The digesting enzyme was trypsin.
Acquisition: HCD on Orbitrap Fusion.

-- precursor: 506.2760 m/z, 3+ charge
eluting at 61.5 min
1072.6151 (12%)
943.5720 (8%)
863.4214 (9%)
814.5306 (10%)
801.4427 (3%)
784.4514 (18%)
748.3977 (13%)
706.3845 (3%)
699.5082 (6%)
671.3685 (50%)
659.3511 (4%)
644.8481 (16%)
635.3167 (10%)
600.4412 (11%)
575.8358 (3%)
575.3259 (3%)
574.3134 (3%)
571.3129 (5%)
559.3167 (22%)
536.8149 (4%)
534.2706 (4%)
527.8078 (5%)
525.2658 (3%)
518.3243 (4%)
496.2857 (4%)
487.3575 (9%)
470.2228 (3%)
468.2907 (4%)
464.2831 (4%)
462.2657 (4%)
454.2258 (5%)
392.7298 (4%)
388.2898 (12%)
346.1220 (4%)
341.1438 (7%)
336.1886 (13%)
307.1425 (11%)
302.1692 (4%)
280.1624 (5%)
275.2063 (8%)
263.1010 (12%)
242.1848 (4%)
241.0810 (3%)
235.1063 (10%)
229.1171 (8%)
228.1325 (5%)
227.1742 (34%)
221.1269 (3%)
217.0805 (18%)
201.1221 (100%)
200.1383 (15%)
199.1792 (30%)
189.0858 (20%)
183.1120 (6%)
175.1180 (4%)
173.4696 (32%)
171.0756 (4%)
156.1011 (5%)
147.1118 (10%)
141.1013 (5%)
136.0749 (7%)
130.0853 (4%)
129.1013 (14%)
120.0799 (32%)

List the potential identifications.
DISEEEDVLVLKK (prob. 0.99)

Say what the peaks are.
  201.1221 a2
  644.8481 y11^2
  129.1013 y1-18
  1072.6151 y9
  388.2898 y3
  600.4412 y5
  814.5306 y7
  147.1118 y1
  487.3575 y4
  229.1171 b2
  943.5720 y8
  275.2063 y2
  699.5082 y6
  527.8078 y9-18^2
  346.1220 internal SEE
  536.8149 y9^2
  130.0853 y1-17

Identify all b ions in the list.
b2.

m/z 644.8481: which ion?
Peak at m/z 644.8481, assigned y11^2: the last 11 residues (SEEEDVLVLKK), charge 2+.